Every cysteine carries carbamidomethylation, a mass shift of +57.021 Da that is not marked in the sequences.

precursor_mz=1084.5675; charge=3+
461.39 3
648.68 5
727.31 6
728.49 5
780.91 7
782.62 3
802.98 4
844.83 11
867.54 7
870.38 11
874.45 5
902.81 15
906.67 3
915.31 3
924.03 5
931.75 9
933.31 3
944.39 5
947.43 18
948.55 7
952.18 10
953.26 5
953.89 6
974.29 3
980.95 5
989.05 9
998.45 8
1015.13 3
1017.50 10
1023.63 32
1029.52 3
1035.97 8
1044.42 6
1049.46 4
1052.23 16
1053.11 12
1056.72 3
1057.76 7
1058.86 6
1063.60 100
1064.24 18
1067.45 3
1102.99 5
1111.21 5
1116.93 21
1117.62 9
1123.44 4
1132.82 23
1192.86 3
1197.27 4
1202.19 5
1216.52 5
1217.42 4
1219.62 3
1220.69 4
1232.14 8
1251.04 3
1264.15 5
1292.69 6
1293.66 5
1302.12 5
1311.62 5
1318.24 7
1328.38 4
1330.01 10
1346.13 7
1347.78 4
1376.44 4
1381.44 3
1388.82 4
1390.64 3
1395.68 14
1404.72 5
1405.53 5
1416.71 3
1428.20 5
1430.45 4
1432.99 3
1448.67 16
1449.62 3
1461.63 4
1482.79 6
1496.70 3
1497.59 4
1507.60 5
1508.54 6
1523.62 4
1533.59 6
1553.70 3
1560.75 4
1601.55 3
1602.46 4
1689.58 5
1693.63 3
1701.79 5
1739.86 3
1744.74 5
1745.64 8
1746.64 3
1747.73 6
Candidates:
- SVVLMSHLGRPDGVPM[Oxidation]PDKYSLEPVAAELK | secure, 99%
Mods: oxidation on M16
Molecular formula: C144H235N37O44S2
Error: +2.4 ppm
Cleavages seen: 11 of 29
Protein's organism: Rattus norvegicus
Order not shown by the fragments: S1-S6, H7-L8, G9-D12, P15-D18, S21-P24, V25-A26, A27-E28, L29-K30
Ions assigned: b8 (867.54) | y16^2+ (902.81) | b26^3+ (931.75) | y17^2+ (952.18) | b28^3+ (998.45) | b19^2+ (1017.50) | y10 (1056.72) | b10-17 (1063.60) | y11 (1219.62) | b12 (1292.69) | b12 M+1 (1293.66) | b24^2+ (1311.62) | y24^2+ (1318.24) | y12 (1347.78) | b14 (1448.67) | b14 M+1 (1449.62) | b28^2+ (1496.70)

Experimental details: The biological source of the sample is Rattus norvegicus. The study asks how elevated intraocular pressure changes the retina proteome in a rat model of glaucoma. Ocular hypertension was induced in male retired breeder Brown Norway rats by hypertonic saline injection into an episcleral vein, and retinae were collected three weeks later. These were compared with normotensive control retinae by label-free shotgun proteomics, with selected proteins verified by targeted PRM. Protease: trypsin. Data were collected on LTQ Orbitrap Velos. Expect fragment mass errors of up to 0.5 m/z.